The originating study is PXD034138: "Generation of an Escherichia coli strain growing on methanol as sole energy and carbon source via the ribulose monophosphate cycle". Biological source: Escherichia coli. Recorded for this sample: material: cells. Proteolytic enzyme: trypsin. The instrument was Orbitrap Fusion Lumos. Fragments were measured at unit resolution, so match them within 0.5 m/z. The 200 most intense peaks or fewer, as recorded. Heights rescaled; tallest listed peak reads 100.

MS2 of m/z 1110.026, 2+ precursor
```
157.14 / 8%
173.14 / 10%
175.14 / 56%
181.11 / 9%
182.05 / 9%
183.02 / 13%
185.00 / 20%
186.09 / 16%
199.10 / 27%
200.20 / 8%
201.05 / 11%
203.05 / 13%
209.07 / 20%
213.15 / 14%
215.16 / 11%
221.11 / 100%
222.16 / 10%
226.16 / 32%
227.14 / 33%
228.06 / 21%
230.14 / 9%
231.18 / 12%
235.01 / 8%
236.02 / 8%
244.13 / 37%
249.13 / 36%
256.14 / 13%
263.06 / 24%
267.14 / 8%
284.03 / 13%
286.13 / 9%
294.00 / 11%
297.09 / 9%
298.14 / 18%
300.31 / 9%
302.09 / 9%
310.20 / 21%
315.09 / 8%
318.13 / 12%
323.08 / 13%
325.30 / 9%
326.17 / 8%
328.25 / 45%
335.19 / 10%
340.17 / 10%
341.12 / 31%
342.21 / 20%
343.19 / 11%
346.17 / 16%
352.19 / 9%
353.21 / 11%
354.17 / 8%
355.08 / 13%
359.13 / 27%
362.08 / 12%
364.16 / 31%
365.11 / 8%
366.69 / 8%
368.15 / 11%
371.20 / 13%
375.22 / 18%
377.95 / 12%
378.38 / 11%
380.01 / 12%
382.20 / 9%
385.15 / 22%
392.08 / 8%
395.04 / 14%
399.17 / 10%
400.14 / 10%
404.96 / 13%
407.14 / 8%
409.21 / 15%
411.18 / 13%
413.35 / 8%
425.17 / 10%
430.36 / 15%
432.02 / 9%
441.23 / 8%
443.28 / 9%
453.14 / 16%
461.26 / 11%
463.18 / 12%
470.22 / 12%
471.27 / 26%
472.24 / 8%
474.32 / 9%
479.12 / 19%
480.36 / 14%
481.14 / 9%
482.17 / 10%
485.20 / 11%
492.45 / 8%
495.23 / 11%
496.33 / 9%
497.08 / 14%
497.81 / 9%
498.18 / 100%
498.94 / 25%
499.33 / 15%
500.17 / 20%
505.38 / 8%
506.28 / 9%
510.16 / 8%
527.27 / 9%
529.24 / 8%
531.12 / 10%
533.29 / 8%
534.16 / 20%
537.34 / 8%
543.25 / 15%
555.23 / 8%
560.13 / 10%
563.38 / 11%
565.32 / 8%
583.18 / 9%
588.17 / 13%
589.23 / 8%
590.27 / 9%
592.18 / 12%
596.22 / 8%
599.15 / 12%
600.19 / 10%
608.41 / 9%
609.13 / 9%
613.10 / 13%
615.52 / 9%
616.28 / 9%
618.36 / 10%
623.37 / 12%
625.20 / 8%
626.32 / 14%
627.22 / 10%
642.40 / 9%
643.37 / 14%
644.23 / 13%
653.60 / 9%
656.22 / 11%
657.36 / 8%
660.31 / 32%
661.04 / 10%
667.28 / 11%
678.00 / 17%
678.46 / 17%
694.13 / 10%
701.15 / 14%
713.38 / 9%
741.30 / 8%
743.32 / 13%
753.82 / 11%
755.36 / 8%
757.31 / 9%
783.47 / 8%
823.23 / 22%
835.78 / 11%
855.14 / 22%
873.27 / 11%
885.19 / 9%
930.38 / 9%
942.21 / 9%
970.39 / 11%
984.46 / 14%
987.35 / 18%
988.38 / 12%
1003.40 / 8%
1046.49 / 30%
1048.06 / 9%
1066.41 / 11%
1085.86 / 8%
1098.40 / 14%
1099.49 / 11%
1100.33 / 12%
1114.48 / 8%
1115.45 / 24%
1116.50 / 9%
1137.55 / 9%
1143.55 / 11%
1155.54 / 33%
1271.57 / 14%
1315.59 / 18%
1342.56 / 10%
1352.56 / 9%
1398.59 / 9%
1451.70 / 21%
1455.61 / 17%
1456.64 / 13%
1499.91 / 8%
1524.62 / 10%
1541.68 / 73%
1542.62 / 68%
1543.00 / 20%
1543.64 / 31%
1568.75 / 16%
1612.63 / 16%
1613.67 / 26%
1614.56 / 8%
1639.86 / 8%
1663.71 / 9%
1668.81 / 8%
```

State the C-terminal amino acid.
R = arginine.

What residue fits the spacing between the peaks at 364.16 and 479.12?
Taking the difference yields 114.96, in agreement with aspartate (D), residue mass 115.03.

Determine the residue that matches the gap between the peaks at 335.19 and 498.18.
The difference is 162.99, which corresponds to tyrosine (Y), residue mass 163.06.

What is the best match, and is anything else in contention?
TFDDKAPETVKNFLDYC[Carbamidomethyl]R (confidence 0.99)

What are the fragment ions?
y3 498.18
a2 221.11
y12 1541.68
y12 M+1 1542.62
y1 175.14
b2 249.13
b6-18 660.31
b3 364.16
y8 1115.45
b4 479.12
y7 or b9-18 987.35
y10 1315.59
b3-18 346.17
y2-17 318.13
b2-18 231.18
y7-17 970.39
y2 335.19
y8 M+1 1116.50
b7-18 757.31
b5-17 590.27
y1-18 157.14
b3 M+1 365.11
y4-17 596.22

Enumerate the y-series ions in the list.
y1, y2, y3, y8, y10 and y12.

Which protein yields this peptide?
Peptidyl-prolyl cis-trans isomerase B (ppiB, P23869), residues 15 to 32.

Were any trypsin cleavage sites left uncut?
2 missed, following K5 and K11.